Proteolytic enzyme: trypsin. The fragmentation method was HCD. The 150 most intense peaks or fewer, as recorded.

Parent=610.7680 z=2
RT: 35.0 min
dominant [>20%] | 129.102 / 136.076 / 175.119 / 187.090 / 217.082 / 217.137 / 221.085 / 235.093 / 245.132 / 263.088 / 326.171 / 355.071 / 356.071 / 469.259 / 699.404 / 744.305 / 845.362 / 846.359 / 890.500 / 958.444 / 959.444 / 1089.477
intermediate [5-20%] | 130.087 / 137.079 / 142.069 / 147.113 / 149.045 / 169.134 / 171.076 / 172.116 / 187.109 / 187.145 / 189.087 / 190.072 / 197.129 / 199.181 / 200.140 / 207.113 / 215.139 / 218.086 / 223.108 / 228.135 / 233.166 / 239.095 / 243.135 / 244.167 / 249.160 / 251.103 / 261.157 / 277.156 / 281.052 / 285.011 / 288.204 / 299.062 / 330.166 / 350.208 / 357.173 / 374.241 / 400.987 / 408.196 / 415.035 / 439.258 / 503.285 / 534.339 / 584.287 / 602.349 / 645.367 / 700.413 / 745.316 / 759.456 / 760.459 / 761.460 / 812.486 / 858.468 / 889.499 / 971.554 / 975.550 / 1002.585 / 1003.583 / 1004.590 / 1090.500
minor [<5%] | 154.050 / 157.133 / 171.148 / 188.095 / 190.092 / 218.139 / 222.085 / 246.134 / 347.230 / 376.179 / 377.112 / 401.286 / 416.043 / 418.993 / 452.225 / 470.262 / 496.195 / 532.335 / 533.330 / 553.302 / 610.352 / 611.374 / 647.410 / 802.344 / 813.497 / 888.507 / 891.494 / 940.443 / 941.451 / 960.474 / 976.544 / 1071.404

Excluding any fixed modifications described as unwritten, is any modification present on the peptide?
Yep: carbamidomethylation on C5.

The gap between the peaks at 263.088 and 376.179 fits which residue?
gap=113.091; residue=leucine or isoleucine (L/I); residue mass=113.084

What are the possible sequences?
MMITC[Carbamidomethyl]DFFR
Confidence: 99%
Lower-ranked matches: none

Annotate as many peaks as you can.
y(6) at 845.362, y(7) at 958.444, a(2) at 235.093, b(2) at 263.088, y(7) isotope at 959.444, y(6) isotope at 846.359, y(5) at 744.305, y(3) at 469.259, y(1) at 175.119, y(8) at 1089.477, y(4) at 584.287, y(3) isotope at 470.262, b(3) at 376.179, y(7)-H2O isotope at 941.451, y(3)-NH3 at 452.225, y(7)-H2O at 940.443, internal TC[Carbamidomethyl]D at 377.112

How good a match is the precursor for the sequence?
Calc. m/z 610.7667, error +2.2 ppm.

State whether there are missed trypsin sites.
No, none.